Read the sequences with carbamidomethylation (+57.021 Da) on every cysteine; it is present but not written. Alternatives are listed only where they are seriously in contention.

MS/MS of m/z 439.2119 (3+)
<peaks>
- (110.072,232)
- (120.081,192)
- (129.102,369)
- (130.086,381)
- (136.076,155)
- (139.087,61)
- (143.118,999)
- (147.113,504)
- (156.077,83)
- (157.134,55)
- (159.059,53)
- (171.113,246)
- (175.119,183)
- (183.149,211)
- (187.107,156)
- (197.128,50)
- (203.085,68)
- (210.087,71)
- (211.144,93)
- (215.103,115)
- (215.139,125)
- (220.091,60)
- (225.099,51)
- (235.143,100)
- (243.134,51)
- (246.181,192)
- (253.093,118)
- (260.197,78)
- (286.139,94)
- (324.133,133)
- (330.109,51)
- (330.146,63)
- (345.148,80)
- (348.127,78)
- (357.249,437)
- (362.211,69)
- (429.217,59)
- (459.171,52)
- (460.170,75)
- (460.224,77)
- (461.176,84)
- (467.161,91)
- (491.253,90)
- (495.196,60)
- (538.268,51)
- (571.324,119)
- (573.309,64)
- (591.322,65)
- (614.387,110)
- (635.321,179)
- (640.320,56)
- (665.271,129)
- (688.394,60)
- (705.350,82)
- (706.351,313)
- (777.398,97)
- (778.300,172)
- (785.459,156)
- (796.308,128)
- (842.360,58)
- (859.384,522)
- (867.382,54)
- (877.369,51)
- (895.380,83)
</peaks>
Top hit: MM(ox)DHPTMVPIK [0.50]; or M(ox)MDHPTMVPIK [0.45]
Precursor neutral mass: 1314.614 Da
Peaks accounted for for the leading candidate:
y1 147.113
y2 260.197
y3 357.249
y7 785.459
y1-18 129.102
y1-17 130.086
b3-64 330.109
b6-64 665.271
b7-64 796.308
b8-64 895.380
int(PTM) 330.146
int(PTMV) 429.217
imm(H) 110.072

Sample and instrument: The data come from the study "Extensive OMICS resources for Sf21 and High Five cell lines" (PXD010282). The study's record names Spodoptera frugiperda and Trichoplusia ni. Peptides were produced with trypsin as the protease. Fragment m/z values are singly charged equivalents where a charge could be assigned, and as recorded otherwise.